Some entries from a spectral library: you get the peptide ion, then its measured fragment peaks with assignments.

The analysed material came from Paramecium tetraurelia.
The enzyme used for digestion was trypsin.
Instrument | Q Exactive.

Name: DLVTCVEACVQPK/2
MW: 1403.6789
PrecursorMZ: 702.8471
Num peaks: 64
110.073 2
120.082 5
129.103 11 y1-H2O
136.077 3
147.114 3 y1
157.134 8
159.092 2
164.108 5
173.130 15
175.120 5
183.114 3
185.137 22
187.092 4
201.124 71 a2
203.074 2
213.160 3
226.156 5 y2-H2O
228.134 2
229.119 52 b2
244.167 19 y2
251.069 9
254.151 23
272.161 21
278.130 3
283.165 3
286.122 3 internal VTC-H2O
294.244 10
300.186 8
304.133 3 internal VTC
311.268 3
328.188 7 b3
339.239 3
354.215 7 y3-H2O
355.198 11 y3-NH3
357.252 2
367.235 10
371.226 4
372.221 2 y3
385.243 2
403.165 6 internal CVEA
415.165 3
437.231 3 y8^2+
456.320 3
462.249 3
558.284 3
574.296 9 y5
605.243 2
607.225 3
622.284 12
638.276 45
645.341 13 y6
691.354 22
774.378 12 y7
822.397 27
873.455 12 y8
879.415 2
909.528 2
923.445 100
976.454 14 y9
1022.511 53
1077.505 20 y10
1101.640 3
1135.595 9
1222.619 15
Estimated confidence: 0.99

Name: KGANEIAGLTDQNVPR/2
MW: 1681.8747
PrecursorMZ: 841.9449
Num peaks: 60
101.109 2 a1
110.072 2
122.082 11
129.103 15
136.077 3
144.065 5
155.082 2
175.120 3 y1
186.124 2 b2
223.108 6
239.149 1 b3-H2O
244.094 6 internal NE
249.051 2
251.070 2
253.094 5
255.146 7 y2-NH3
257.162 5 b3
262.140 2
267.063 2
272.173 17 y2
309.156 2
311.025 2
315.132 3 internal ANE
326.183 5
354.178 8 b4-NH3
357.176 2 internal NEI
371.219 4
372.152 8 internal GANE
468.264 2 y4-NH3
472.255 5 a5
482.234 3 b5-H2O
483.222 16 b5-NH3
500.246 13 b5
568.311 2
571.282 2
585.333 11 a6
590.285 2
596.309 7 b6-NH3
613.338 52 b6
656.832 2 b13^2+
667.353 2 b7-NH3
684.368 13 b7
686.984 2
728.367 8 y6
741.391 3 b8
829.415 19 y7
832.931 10 parent-H2O^2+
833.435 29 parent-NH3^2+
920.489 2
942.501 9 y8
955.526 2 b10
999.525 62 y9
1052.549 3 b11-H2O
1070.559 100 b11
1183.644 33 y11
1312.684 18 y12
1372.393 2
1411.708 3 b14
1426.716 10 y13
1554.787 15 y15
Estimated confidence: 0.99